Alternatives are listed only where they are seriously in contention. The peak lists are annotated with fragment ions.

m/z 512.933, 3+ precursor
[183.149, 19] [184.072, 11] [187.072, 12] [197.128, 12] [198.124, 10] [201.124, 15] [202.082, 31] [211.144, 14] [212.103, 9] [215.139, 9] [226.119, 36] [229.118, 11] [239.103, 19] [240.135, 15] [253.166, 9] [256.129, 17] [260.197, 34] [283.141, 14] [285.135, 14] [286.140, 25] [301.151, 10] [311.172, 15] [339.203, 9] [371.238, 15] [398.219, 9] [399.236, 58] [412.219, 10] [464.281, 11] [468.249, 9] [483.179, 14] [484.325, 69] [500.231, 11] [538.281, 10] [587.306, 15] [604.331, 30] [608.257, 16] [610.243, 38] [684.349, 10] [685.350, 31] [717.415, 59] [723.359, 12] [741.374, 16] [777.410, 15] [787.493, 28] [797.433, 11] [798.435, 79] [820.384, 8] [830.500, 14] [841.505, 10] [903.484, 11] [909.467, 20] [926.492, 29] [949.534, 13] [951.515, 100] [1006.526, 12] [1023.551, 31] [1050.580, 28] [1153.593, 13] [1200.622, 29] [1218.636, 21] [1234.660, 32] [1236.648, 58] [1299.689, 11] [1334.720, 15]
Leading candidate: no reliable match

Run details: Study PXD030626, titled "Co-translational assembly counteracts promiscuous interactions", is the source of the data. The sample derives from Saccharomyces cerevisiae. The peptides result from digestion with trypsin. The instrument in this experiment was Orbitrap Fusion Lumos. These are deconvoluted peaks, so an ion of higher charge, the precursor included, can appear at its 1+ m/z.